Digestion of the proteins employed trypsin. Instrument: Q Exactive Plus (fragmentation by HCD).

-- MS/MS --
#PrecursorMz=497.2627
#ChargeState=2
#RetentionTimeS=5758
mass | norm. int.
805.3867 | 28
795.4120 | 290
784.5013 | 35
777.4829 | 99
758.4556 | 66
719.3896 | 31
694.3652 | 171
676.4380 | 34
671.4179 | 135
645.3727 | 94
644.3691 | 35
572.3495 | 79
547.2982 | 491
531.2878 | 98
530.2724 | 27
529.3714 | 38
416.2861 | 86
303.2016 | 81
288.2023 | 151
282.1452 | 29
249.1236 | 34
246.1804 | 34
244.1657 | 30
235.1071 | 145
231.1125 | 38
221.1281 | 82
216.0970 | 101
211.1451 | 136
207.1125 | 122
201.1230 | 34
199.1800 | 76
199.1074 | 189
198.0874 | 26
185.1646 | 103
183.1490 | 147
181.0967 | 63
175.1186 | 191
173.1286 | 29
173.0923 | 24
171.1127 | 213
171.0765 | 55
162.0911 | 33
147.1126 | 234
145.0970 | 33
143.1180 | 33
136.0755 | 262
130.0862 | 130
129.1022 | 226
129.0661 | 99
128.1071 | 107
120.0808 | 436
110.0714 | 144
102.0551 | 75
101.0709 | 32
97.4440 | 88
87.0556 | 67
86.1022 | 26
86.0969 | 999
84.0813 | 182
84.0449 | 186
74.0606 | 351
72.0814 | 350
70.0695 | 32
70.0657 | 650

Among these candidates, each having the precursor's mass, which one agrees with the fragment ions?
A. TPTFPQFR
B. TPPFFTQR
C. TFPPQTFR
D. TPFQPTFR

The answer is A. b and y ion matches: 5 for A, 3 for B, 2 for C and 3 for D.

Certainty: near certain, 98%
Ion assignments:
* 175.12 = y1 +R
* 547.30 = y4 +PQF
* 694.37 = y5 +F
* 795.41 = y6 +T
* 199.11 = b2 +TP
* 530.27 = y4-NH3
* 181.10 = b2-H2O
* 282.15 = b3-H2O
* 74.06 = a1
* 171.11 = a2
* 70.07 = imm P
* 84.04 = imm Q-NH3
* 101.07 = imm Q
* 120.08 = imm F